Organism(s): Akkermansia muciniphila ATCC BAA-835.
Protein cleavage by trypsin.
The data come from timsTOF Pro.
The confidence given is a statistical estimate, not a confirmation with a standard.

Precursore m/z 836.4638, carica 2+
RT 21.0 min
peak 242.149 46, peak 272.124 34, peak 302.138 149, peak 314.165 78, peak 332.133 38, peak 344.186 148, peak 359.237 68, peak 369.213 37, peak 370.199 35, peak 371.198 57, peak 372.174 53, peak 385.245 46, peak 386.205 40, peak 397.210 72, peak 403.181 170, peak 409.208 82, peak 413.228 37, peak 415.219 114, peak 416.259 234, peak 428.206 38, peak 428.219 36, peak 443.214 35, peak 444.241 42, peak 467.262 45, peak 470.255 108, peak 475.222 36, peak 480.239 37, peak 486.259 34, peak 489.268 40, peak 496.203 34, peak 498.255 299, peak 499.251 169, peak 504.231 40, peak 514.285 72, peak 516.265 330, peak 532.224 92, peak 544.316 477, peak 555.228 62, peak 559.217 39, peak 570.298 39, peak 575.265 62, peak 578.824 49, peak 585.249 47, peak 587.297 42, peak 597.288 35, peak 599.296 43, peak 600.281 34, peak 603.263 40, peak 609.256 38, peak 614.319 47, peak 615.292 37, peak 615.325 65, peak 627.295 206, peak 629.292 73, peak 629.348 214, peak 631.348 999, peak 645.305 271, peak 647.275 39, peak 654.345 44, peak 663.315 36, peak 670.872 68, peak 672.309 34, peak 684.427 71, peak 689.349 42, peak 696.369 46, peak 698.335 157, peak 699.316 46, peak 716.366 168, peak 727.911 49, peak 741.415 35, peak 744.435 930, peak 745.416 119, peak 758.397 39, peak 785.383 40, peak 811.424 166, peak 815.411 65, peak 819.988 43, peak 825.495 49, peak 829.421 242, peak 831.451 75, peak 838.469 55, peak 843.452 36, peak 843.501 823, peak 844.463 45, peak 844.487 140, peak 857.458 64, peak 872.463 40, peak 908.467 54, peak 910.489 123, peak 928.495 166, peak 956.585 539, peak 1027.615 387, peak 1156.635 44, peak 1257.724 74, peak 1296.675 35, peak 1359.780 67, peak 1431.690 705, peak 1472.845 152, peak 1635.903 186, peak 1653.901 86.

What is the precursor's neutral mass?
A neutral mass of 1670.913 Da follows from (m/z − 1.00728) × 2.

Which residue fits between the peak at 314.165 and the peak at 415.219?
The interval measures 101.054 and matches threonine (T), residue mass 101.048.

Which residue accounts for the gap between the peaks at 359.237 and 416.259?
A residue mass of 57.021, that of glycine (G), matches the observed gap of 57.022.

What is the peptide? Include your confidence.
AEITTEALVLSQGIAR [99%]

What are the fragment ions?
242.149  int. GIA
314.165  b3
359.237  y3
397.210  b4-H2O
403.181  int. TTEA
415.219  b4
416.259  y4
498.255  b5-H2O
516.265  b5
544.316  y5
578.824  y11++
614.319  y6-NH3
627.295  b6-H2O
629.348  y12++
631.348  y6
645.305  b6
670.872  y13-H2O++
698.335  b7-H2O
727.911  y14-NH3++
744.435  y7
811.424  b8-H2O
825.495  y8-H2O
829.421  b8
843.501  y8
910.489  b9-H2O
928.495  b9
956.585  y9
1027.615  y10
1257.724  y12
1296.675  b13-NH3